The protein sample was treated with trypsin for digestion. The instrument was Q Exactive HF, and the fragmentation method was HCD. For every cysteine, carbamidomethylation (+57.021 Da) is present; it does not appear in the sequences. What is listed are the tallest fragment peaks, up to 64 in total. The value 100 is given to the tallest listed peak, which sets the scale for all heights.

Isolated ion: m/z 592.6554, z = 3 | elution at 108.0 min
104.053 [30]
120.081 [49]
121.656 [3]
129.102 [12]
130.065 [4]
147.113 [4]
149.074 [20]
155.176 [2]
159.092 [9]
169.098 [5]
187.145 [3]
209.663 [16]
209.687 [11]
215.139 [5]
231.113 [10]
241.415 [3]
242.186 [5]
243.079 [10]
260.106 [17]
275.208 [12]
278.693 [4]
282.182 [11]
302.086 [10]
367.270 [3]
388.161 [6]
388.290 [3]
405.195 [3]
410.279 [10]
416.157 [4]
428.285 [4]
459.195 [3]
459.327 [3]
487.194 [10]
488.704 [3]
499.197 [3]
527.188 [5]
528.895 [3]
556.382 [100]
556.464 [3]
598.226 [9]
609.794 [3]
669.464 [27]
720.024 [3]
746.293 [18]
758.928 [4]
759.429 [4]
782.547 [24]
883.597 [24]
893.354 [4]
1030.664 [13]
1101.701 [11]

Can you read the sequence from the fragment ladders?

For the precursor at m/z 592.6554 in charge state 3+, the neutral mass is 1774.944 Da.

Series: y; read from: C-terminus; start: water plus a proton (19.018):
y1 147.113: +128.095 = K
y2 275.208: +128.095 = K
y3 388.290: +113.082 = L/I
y4 459.327: +71.037 = A
y5 556.382: +97.055 = P
y6 669.464: +113.082 = L/I
y7 782.547: +113.083 = L/I
y8 883.597: +101.050 = T
y9 1030.664: +147.067 = F
y10 1101.701: +71.037 = A
From the final y ion to the whole peptide (MH+): 674.25 = an unread stretch

The b ions, taken from the N-terminus, build up from a proton (1.007):
b2 260.106: +259.099 = a gap consistent with C(+57.02) + V, or M + Q
b? 746.293: +486.187 = an unread stretch
b? 893.354: +147.061 = F

Across the two ladders, b 260.106 to the complement of y 1101.701: 415.15 = an unread stretch

That gives [259.099][415.15]AFTLLPALKK; these steps do not settle the rest. L is written for L/I.

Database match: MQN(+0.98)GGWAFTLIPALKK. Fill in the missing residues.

The gap of 259.099 is MQ, calculated 259.099.
The gap of 415.15 is N(+0.98)GGW, calculated 415.149.
The peptide's calculated mass is 1774.944 Da.

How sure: strong, 90%
Peak annotations: {"104.053": "immonium M", "120.081": "immonium F", "129.102": "y1-H2O", "147.113": "y1", "159.092": "immonium W", "169.098": "int PA", "187.145": "int TL-CO", "215.139": "int TL", "242.186": "int LK", "243.079": "b2-NH3", "260.106": "b2", "275.208": "y2", "278.693": "y5²⁺", "282.182": "int IPA", "388.290": "y3", "405.195": "int WAF", "410.279": "int PALK", "416.157": "int N(+0.98)GGW", "459.327": "y4", "556.382": "y5", "669.464": "y6", "746.293": "b7", "758.928": "y14²⁺", "759.429": "y14²⁺ isotope", "782.547": "y7", "883.597": "y8", "893.354": "b8", "1030.664": "y9", "1101.701": "y10"}